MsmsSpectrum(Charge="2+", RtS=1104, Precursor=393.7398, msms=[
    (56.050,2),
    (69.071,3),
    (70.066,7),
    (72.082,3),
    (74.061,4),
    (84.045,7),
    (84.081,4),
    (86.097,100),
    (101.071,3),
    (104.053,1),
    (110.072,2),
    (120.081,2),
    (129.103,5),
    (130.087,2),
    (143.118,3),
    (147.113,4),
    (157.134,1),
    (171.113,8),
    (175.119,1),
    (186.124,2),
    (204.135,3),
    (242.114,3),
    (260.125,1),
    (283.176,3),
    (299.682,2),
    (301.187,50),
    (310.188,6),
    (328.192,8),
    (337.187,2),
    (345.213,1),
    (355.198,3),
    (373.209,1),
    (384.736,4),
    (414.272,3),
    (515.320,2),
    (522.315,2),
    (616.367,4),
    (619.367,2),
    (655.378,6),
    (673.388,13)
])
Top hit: IGTTIPGK (confident)
Modified residues: none
Formula: C35H63N9O11
Calculated monoisotopic mass: 785.4647 Da
Backbone bonds with an ion: 7 of 7
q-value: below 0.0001
From protein: peptidase Do (GPY51_09035, A0A6L9JHY0)
Location: 335-342
Species: Photorhabdus laumondii
Order not shown by the fragments: none
Peaks accounted for:
ion	m/z
P immonium	70.066
T immonium	74.061
K-NH3 immonium	84.081
L/I immonium	86.097
y1-H2O	129.103
y1-NH3	130.087
a2	143.118
y1	147.113
b2	171.113
y2-H2O	186.124
y2	204.135
GTT-H2O internal	242.114
GTT internal	260.125
y3-H2O	283.176
y6-H2O^2	299.682
y3	301.187
y7-H2O^2	328.192
a4	345.213
b4-H2O	355.198
b4	373.209
p-H2O^2	384.736
y4	414.272
y5	515.320
y6	616.367
y7-H2O	655.378
y7	673.388

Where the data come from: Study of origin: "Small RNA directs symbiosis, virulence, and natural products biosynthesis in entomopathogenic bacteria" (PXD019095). The specimen is from Photorhabdus laumondii. Enzymatic digestion was performed using trypsin. Measurements were performed with Q Exactive as the instrument.